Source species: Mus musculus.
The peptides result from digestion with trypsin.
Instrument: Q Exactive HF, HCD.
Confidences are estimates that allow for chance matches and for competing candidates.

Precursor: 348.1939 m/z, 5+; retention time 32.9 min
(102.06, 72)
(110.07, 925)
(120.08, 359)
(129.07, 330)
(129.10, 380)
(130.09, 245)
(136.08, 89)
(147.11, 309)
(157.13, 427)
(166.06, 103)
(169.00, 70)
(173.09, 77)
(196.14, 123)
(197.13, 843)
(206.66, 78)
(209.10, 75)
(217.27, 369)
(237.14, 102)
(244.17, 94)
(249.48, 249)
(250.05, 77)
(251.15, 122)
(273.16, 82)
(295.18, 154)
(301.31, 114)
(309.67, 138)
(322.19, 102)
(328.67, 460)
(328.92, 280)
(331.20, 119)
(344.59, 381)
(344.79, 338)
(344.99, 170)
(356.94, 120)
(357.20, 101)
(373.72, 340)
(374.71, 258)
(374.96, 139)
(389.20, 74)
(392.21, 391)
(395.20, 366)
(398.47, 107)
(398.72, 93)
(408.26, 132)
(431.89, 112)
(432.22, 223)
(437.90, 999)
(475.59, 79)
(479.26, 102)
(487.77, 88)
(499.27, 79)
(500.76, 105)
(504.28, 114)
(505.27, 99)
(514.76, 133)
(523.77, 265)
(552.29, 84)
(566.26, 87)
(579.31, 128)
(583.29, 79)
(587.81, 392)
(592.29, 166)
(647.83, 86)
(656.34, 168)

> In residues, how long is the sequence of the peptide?
15 residues.

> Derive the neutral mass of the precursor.
Neutral mass = 5 × (m/z − 1.00728) = 1735.933 Da.

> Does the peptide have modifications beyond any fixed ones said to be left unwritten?
Modifications to report: none.

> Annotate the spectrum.
147.11 = y(1) +K | 373.72 = y(6)++ | 249.48 = y(6)+++ | 487.77 = y(8)++ +LD | 552.29 = y(9)++ +E | 587.81 = y(10)++ +A | 392.21 = y(10)+++ | 656.34 = y(11)++ +H | 437.90 = y(11)+++ | 475.59 = y(12)+++ +L | 499.27 = y(13)+++ +A | 129.10 = y(1)-H2O | 130.09 = y(1)-NH3 | 173.09 = y(3)-H2O++ | 209.10 = y(4)-NH3++ | 479.26 = y(8)-NH3++ | 647.83 = y(11)-NH3++ | 295.18 = b(3)-H2O | 408.26 = b(4)-H2O | 273.16 = b(5)-H2O++ | 344.59 = p-H2O^5 | 344.79 = p-NH3^5 | 251.15 = int LH | 322.19 = int ALH | 102.06 = Imm-E | 110.07 = Imm-H | 344.99 = p-NH3^5 isotope

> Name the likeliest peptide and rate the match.
QIALHAELDRRASEK (99%)

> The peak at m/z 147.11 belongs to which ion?
The ion y(1) accounts for m/z 147.11: the last residue (K), charge 1+.

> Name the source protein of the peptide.
DCC-interacting protein 13-alpha (Appl1, Q8K3H0), residues 623 to 637.

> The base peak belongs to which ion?
m/z: 437.90 | Ion: y(11)+++ | Description: the last 11 residues (HAELDRRASEK), charge 3+